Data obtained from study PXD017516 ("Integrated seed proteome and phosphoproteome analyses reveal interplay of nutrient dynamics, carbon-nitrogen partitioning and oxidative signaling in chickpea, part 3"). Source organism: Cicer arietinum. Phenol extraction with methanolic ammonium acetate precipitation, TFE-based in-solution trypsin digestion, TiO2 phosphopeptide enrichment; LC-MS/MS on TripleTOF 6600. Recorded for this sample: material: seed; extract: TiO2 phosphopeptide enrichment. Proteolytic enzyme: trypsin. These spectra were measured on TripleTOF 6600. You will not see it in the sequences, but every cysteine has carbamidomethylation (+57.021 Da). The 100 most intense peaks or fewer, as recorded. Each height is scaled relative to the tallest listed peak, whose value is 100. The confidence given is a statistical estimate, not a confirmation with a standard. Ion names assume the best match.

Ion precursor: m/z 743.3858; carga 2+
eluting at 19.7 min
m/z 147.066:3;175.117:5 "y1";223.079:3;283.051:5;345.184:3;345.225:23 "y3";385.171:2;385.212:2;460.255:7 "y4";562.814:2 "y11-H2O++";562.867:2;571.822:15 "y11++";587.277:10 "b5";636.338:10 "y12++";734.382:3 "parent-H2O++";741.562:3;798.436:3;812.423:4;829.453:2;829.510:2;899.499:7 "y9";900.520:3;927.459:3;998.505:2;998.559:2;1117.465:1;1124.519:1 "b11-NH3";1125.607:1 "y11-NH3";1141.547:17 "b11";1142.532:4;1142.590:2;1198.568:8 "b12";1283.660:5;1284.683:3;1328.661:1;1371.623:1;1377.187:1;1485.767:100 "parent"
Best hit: VDESRPGVVSDGLR
Conf.: 0.99
Modified residues: none; Monoisotopic mass: 1484.7583 Da; Explained intensity: 77%; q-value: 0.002; Organism: Cicer arietinum; Order not shown by the fragments: V1-D2, S4-R5, P6-S10